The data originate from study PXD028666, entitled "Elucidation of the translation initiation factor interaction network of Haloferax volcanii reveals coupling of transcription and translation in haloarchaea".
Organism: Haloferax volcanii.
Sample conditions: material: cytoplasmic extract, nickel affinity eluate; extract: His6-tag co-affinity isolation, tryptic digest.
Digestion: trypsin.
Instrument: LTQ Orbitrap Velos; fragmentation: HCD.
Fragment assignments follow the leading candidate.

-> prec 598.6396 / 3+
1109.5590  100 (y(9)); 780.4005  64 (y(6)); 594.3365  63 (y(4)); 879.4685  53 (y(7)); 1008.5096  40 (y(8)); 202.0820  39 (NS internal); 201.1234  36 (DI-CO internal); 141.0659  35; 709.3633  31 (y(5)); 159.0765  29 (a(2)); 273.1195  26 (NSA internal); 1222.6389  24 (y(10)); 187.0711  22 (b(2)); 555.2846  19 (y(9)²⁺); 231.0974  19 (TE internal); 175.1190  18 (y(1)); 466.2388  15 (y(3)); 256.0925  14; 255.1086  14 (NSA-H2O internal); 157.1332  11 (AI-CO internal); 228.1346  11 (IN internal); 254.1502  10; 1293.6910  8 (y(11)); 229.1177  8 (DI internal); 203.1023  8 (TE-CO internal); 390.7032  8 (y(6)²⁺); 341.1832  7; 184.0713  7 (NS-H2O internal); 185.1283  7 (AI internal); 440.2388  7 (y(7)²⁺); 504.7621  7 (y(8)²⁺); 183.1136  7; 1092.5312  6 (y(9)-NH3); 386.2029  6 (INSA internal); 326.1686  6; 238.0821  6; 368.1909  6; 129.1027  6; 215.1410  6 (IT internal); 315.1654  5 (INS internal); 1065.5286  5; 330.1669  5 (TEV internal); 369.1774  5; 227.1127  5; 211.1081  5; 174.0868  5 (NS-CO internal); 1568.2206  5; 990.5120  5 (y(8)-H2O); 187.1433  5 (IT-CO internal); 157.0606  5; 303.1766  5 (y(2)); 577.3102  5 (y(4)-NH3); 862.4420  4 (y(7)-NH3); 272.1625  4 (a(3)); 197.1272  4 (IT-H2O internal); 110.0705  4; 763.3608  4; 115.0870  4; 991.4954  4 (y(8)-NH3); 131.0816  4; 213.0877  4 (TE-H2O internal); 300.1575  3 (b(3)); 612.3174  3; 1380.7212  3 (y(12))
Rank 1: ADINSAITEVADKYQR (99%)
Mods: none
Elemental formula: C76H124N22O28
Monoisotopic mass: 1792.8955 Da
Share of listed intensity explained: 84%
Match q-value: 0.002